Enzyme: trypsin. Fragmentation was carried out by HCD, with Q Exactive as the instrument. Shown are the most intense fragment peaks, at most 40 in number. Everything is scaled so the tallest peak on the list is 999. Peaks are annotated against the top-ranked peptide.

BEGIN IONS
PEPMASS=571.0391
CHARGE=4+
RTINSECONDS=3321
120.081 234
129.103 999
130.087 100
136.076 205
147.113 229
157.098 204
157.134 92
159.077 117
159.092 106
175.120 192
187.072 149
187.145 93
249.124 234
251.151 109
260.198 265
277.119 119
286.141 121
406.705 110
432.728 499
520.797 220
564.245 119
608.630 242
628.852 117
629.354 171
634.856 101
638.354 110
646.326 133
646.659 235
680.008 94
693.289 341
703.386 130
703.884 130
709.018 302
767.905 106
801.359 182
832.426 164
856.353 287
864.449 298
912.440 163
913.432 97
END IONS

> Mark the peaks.
129.10 [a2], 157.10 [b2], 175.12 [y1], 520.80 [y9 2+], 608.63 [y15 3+], 634.86 [y11 2+], 646.33 [y16 3+], 646.66 [y16 3+ M+1], 680.01 [y17 3+], 703.39 [y12 2+], 703.88 [y12 2+ M+1], 709.02 [y18 3+], 767.91 [y13 2+], 832.43 [y14 2+], 912.44 [y15 2+]

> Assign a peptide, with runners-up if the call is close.
GVSTLC(cam)EEHVEPETTLPARR, 99%